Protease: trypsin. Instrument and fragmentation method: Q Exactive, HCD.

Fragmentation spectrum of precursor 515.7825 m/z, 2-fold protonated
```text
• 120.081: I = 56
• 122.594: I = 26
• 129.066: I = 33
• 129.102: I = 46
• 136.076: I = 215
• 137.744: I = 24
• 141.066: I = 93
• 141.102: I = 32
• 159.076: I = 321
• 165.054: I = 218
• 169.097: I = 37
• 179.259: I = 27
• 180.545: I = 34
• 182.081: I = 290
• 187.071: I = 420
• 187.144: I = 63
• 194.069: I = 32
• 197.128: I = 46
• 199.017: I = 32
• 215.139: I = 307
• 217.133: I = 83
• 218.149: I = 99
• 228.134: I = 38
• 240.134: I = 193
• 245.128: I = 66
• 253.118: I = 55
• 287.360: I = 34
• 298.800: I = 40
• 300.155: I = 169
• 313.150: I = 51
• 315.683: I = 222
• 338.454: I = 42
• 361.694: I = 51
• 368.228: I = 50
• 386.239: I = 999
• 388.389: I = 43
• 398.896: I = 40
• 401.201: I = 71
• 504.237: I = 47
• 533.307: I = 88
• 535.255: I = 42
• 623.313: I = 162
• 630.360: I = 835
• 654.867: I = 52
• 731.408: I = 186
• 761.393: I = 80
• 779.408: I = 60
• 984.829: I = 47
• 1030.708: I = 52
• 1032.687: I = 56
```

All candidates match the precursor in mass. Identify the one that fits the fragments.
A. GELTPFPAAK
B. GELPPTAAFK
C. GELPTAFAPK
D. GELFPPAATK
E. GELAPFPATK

Result: A, GELTPFPAAK. b and y ion matches: 9 for A, 3 for B, 4 for C, 3 for D and 3 for E.

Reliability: 99%
Marked peaks: y4+ 386.24 | y6+ 630.36 | b2+ 187.07 | a2+ 159.08 | internal LT 215.14 | y6++ 315.68 | internal PAA 240.13 | y7+ 731.41 | b3+ 300.16 | y2+ 218.15 | y5+ 533.31 | internal PF-CO 217.13 | b4+ 401.20 | internal PF 245.13 | internal LT-CO 187.14 | immonium F 120.08 | y4-H2O+ 368.23 | internal LT-H2O 197.13 | y1-H2O+ 129.10 | internal PA 169.10 | internal PA-CO 141.10